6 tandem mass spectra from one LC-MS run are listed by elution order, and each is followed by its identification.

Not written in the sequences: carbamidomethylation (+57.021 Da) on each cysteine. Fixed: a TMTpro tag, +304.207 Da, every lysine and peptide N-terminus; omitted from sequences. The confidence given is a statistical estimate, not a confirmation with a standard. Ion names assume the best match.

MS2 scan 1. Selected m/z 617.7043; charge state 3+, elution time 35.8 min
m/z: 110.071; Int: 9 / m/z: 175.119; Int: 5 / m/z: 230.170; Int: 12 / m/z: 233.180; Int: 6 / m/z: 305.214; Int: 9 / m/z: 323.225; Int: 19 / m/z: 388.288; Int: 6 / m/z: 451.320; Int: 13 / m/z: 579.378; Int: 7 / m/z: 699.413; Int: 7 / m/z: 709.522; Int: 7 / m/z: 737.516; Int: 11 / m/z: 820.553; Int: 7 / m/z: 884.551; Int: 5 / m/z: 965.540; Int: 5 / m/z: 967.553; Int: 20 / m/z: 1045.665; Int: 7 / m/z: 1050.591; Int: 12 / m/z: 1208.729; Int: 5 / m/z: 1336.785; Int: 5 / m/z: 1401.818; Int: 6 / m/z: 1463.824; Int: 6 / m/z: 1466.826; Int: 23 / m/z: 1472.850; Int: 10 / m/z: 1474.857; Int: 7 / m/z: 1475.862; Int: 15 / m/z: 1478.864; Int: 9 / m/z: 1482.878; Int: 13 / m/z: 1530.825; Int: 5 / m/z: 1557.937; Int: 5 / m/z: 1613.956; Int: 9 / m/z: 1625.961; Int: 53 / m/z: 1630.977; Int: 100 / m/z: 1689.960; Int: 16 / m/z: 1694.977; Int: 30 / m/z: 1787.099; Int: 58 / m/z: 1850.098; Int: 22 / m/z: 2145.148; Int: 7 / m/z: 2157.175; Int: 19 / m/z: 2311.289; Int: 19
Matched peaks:
y5	967.553
y1	451.320
y6-CH4SO	1050.591
b1	737.516
intact tag	305.214
b4-CH4SO	1045.665
y2	579.378
b2-CH4SO	820.553
a1	709.522
b2	884.551
b6-CH4SO	1336.785
b5-CH4SO	1208.729
Proposed sequence: KM[Oxidation]PQYQK
Assignment confidence: highly likely
Matched intensity: 18% | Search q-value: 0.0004

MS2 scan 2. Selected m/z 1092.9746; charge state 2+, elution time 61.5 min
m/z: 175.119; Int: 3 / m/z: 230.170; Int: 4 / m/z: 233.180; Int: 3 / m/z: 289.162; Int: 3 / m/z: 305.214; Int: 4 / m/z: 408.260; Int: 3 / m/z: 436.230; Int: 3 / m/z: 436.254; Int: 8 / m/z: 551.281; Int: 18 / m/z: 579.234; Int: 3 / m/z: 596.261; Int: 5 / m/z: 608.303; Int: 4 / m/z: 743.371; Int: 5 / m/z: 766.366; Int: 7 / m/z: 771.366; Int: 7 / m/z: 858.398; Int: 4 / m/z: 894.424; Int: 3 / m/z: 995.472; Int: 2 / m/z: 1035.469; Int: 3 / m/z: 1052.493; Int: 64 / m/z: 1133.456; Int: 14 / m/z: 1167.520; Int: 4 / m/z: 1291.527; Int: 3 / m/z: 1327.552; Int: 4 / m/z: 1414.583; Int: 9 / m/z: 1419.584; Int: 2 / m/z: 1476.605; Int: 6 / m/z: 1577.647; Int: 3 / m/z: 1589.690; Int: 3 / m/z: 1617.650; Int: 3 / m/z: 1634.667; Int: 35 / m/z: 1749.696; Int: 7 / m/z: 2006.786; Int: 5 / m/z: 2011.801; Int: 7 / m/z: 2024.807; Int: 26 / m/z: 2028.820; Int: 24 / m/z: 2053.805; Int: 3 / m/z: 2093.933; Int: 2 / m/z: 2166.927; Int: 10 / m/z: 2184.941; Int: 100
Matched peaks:
precursor	2184.941
y10	1052.493
y15	1634.667
b2	551.281
b7	1133.456
y13	1414.583
b1	436.254
b4	771.366
y7	766.366
b11	1476.605
y5	596.261
a4	743.371
y12	1327.552
y11	1167.520
intact tag	305.214
b5	858.398
b3	608.303
y8	894.424
b9	1291.527
a1	408.260
y1	175.119
y5-NH3	579.234
y4	436.230
y10-NH3	1035.469
y3	289.162
y15-NH3	1617.650
b12	1589.690
y14	1577.647
b10	1419.584
y9	995.472
Proposed sequence: MDGYSCDGTQGICFGGR
Assignment confidence: almost certain
Matched intensity: 79% | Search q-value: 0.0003

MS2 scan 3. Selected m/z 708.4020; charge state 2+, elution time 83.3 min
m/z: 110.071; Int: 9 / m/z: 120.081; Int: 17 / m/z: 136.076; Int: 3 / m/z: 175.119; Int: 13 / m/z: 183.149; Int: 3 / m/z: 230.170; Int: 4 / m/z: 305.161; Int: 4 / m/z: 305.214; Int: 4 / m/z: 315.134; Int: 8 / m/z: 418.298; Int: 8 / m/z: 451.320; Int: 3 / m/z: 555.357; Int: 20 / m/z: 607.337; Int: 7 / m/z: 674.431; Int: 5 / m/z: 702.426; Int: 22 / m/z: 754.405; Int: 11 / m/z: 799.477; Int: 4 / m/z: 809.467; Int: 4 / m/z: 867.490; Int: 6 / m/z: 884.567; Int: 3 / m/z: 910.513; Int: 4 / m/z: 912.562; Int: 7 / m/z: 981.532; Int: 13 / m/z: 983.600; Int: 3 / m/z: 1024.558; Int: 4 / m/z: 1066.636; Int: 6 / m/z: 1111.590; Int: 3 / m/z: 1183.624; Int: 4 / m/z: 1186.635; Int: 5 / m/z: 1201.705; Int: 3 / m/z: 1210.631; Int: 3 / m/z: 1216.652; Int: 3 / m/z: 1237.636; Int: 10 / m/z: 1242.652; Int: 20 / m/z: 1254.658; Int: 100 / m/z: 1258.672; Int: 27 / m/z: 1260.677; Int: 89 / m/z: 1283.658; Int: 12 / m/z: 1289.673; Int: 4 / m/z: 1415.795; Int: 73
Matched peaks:
precursor	1415.795
F immonium	120.081
y1	175.119
b6	981.532
b4	754.405
b3	607.337
b5	867.490
y8	1024.558
y2-NH3	305.161
y7	910.513
y6	809.467
intact tag	305.214
Proposed sequence: SNTFLNIFR
Assignment confidence: almost certain
Matched intensity: 29% | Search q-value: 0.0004

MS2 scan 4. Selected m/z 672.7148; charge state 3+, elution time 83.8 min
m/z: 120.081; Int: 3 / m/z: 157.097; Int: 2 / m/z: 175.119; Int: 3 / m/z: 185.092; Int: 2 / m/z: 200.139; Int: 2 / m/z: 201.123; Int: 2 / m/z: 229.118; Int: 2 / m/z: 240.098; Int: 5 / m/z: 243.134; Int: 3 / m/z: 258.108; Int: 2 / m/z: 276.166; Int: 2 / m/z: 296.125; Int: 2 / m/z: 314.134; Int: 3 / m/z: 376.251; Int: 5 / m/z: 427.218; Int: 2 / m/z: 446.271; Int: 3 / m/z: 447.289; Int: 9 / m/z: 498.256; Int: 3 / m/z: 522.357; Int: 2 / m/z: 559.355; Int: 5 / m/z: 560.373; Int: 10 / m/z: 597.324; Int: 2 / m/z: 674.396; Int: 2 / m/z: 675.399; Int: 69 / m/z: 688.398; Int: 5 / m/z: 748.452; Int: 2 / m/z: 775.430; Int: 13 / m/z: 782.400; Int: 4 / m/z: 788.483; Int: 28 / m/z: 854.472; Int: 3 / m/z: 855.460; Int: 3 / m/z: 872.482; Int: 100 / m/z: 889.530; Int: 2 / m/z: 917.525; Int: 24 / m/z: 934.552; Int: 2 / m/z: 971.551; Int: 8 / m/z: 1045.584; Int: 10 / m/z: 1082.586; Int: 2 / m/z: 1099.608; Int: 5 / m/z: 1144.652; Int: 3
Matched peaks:
y8	872.482
b4	675.399
b5	788.483
b6	917.525
y7	775.430
b7	1045.584
b3	560.373
b2	447.289
y9	971.551
y5	559.355
int EQ-H2O	240.098
y10	1099.608
y6	688.398
b1	376.251
int PSELA	498.256
y1	175.119
int PSE	314.134
int LE	243.134
y4	446.271
y8-H2O	854.472
y8-NH3	855.460
b8	1144.652
int EQ	258.108
int PSE-H2O	296.125
int PSEL	427.218
int VT	201.123
int LD	229.118
a6	889.530
int PS	185.092
int PS-CO	157.097
y10-NH3	1082.586
y2	276.166
int PSELAV	597.324
Proposed sequence: AALDLEQVPSELAVTR
Assignment confidence: almost certain
Matched intensity: 95% | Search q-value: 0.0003 | Protein match: Leucine-rich PPR motif-containing protein, mitochondrial (Lrpprc, Q5SGE0)

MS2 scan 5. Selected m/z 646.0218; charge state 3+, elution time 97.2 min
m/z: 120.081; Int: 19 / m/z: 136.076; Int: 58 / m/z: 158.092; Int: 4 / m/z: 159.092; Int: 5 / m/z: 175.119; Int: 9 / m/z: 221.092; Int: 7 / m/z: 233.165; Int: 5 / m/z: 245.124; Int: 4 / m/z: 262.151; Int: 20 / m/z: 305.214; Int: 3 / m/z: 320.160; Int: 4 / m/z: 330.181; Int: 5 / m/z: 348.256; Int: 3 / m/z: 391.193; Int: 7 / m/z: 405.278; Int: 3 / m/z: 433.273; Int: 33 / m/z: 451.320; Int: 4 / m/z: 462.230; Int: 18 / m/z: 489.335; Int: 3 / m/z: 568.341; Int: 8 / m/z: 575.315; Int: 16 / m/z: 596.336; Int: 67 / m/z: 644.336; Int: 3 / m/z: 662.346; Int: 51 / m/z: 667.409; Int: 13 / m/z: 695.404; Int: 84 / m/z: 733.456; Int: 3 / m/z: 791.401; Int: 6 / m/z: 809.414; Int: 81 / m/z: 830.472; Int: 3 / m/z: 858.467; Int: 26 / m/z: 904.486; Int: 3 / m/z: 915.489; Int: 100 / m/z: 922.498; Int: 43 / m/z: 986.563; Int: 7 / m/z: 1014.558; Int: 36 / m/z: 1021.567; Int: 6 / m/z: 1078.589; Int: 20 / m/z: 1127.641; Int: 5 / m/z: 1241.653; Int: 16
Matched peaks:
b5	915.489
b3	695.404
y7	809.414
b2	596.336
Y immonium	136.076
y6	662.346
y8	922.498
b6	1014.558
b1	433.273
b4	858.467
y2	262.151
y10	1078.589
F immonium	120.081
y4	462.230
y5	575.315
y11	1241.653
a3	667.409
y1	175.119
a2	568.341
a6	986.563
y3	391.193
int YG	221.092
y7-H2O	791.401
y9	1021.567
b7	1127.641
y2-NH3	245.124
int VYG	320.160
y1-NH3	158.092
y8-H2O	904.486
y6-H2O	644.336
a1	405.278
a4	830.472
intact tag	305.214
Proposed sequence: QYVYGVLFSLAESR
Assignment confidence: almost certain
Matched intensity: 97% | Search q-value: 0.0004

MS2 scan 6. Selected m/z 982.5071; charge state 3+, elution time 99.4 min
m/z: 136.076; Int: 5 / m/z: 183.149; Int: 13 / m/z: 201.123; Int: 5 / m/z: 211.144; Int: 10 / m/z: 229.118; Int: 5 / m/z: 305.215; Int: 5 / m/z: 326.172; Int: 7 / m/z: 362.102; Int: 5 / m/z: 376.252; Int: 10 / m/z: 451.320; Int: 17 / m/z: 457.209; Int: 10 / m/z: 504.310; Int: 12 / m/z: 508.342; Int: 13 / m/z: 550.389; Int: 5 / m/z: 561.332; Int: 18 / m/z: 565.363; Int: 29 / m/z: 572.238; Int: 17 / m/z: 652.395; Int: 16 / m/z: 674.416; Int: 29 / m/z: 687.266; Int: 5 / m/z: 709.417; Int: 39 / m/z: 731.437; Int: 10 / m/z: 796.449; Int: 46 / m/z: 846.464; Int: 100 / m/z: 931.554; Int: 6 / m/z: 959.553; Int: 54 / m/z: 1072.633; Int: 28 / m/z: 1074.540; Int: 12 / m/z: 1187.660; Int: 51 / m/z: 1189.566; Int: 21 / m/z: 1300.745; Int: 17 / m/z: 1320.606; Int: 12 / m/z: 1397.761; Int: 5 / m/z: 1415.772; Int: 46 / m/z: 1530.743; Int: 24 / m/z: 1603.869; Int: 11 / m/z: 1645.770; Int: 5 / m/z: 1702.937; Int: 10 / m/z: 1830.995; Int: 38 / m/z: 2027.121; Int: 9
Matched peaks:
b6	846.464
b7	959.553
b9	1187.660
y6	796.449
b11	1415.772
y5	709.417
y3	565.363
b4	674.416
b8	1072.633
y12	1530.743
y9	1189.566
b3	561.332
y1	451.320
int PLMDD	572.238
b10	1300.745
y4	652.395
y2	508.342
int PL-CO	183.149
b2	504.310
y10	1320.606
y8	1074.540
b5	731.437
int PL	211.144
int DPLM	457.209
b1	376.252
int IDP	326.172
a7	931.554
Y immonium	136.076
int DI	229.118
int DI-CO	201.123
b11-H2O	1397.761
int MDD	362.102
intact tag	305.215
y13	1645.770
Proposed sequence: AQGLGDIIDIDPLMDDYSGSGGK
Assignment confidence: almost certain
Matched intensity: 90% | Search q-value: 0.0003

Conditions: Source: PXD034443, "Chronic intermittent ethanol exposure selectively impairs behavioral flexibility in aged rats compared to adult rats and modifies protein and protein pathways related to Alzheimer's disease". This one is from Rattus norvegicus. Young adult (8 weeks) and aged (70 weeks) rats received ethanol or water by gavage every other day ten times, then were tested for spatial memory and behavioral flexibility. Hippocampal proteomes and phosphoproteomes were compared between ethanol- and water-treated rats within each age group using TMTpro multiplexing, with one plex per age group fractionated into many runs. Recorded for this sample: material: hippocampus; time: young adult (8 weeks old at start); tmt mix: ethanol gavage and water gavage rats; fraction: 20. Digested with trypsin. Acquisition instrument: Q Exactive HF.